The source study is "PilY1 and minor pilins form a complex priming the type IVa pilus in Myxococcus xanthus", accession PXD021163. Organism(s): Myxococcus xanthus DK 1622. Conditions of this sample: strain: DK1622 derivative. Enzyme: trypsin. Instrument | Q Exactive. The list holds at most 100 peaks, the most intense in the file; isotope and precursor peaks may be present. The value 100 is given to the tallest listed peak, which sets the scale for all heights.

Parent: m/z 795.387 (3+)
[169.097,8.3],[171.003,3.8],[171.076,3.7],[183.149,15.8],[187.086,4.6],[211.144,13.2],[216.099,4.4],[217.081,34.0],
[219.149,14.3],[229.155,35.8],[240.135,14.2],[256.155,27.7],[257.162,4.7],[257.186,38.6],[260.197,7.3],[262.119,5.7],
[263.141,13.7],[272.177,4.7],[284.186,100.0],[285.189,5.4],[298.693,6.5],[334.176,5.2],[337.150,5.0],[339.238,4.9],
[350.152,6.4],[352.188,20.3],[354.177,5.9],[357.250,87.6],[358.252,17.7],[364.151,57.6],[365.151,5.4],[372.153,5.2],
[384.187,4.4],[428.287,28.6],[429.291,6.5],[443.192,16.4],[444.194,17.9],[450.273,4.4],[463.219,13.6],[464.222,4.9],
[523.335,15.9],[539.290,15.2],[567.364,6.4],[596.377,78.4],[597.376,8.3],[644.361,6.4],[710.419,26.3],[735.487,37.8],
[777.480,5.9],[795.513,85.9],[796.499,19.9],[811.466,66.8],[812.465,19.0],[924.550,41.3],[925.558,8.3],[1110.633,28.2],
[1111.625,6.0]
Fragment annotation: {"260.197": "y2", "357.250": "y3", "428.287": "y4", "596.377": "y6", "298.693": "y6++", "710.419": "y7", "811.466": "y8", "924.550": "y9", "1110.633": "y10", "217.081": "b2", "364.151": "b3", "463.219": "b4", "339.238": "y3-H2O", "169.097": "internal PA", "183.149": "internal PL-CO", "211.144": "internal PL", "216.099": "internal TN", "240.135": "internal PAA", "262.119": "internal FN", "350.152": "internal YW", "354.177": "internal NPAA", "384.187": "internal TNPA", "450.273": "internal PAAPL", "358.252": "y3 13C", "365.151": "b3 13C", "429.291": "y4 13C", "464.222": "b4 13C", "597.376": "y6 13C", "812.465": "y8 13C", "925.558": "y9 13C"}
Plausible peptides:
* TDFVFNANDSYWLTNPAAPLK - near certain
Chemical formula: C111H158N26O33 | Theoretical neutral mass: 2383.1485 Da | Explained intensity: 55% | Bond coverage: 11 of 20 | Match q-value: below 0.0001 | Neutral mass: 2383.139 Da